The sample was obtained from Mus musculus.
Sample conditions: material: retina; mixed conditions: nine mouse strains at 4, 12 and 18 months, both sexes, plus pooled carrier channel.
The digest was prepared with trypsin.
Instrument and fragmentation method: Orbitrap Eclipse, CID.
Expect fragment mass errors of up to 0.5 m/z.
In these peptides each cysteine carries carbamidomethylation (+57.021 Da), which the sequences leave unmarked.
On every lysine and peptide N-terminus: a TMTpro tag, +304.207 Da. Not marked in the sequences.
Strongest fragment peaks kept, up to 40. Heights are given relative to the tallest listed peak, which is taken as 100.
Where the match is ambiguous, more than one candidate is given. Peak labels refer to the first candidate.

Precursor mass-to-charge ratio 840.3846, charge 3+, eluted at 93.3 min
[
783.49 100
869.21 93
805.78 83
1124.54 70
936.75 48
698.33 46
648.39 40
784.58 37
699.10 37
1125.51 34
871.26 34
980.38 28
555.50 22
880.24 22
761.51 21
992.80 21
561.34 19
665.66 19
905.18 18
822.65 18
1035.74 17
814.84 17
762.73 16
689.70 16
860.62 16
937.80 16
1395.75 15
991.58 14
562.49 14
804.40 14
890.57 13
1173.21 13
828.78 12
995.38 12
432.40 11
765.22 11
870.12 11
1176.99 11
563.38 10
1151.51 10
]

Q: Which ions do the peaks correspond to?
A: 432.40 is y_3, 555.50 is b_2, 561.34 is y_4, 648.39 is y_5, 698.33 is y_11(2+), 761.51 is y_6, 765.22 is b_10(2+), 783.49 is b_4, 784.58 is b_4 13C, 869.21 is y_14(2+), 871.26 is b_12-18(2+), 880.24 is b_12(2+), 890.57 is y_7, 936.75 is b_13(2+), 980.38 is b_14(2+), 991.58 is y_8, 995.38 is b_6, 1035.74 is b_15-18(2+), 1124.54 is b_7, 1125.51 is b_7 13C, 1151.51 is y_9, 1173.21 is b_17(2+), 1395.75 is y_11

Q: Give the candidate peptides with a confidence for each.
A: SYPMPDEPFCTELSEEQR [99%]

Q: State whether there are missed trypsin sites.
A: No missed cleavages.

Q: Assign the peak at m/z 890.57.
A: Ion: y_7. m/z: 890.57. Corresponds to the last 7 residues (ELSEEQR), charge 1+.

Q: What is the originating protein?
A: Cytochrome c oxidase subunit 4 isoform 2, mitochondrial (Cox4i2, Q91W29), residues 46 to 63.

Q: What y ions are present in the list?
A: y3, y4, y5, y6, y7, y8, y9, y11 and y14.